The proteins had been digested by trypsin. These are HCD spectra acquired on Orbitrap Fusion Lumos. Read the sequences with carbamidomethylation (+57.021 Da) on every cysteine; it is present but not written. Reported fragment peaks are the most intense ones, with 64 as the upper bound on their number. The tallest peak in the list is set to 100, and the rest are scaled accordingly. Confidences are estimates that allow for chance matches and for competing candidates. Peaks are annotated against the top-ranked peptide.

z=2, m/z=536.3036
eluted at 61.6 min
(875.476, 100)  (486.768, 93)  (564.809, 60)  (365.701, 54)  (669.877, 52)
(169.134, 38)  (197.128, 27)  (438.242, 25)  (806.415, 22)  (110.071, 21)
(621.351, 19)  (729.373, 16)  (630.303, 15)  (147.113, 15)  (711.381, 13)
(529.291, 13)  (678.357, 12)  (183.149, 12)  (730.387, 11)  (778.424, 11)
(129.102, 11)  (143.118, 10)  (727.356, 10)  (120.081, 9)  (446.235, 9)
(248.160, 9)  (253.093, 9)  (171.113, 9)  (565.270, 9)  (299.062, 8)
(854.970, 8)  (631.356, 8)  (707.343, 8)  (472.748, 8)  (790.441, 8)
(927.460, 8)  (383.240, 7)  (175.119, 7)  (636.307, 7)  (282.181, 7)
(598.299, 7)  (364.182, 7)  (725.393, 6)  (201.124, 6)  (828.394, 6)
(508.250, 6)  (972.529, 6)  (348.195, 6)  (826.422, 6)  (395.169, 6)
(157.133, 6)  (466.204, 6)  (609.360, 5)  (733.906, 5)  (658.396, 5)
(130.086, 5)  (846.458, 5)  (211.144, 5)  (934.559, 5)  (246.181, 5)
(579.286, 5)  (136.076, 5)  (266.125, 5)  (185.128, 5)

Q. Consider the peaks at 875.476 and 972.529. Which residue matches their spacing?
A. Gap: 97.053 | Match: proline (P) | Residue mass: 97.053

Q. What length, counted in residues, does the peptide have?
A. It contains 9 residues.

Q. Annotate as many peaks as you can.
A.
- 110.071: imm H
- 120.081: imm F
- 129.102: y1-H2O
- 130.086: y1-NH3
- 147.113: y1
- 169.134: a2
- 197.128: b2
- 246.181: y2
- 383.240: y3
- 438.242: y7++
- 486.768: y8++
- 630.303: int(PFTFH)
- 631.356: y5
- 727.356: int(PPFTFH)
- 729.373: int(PFTFHV)
- 778.424: y6
- 826.422: b7
- 875.476: y7
- 972.529: y8

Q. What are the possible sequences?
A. VPPFTFHVK - 99%
Probable co-eluting peptide: VAAGHELQPLAIVDQRPSSR/4 at m/z 536.80, with b2 171.113, y1 175.119, y4 446.235, b6 565.270, b7 678.357, b8 806.415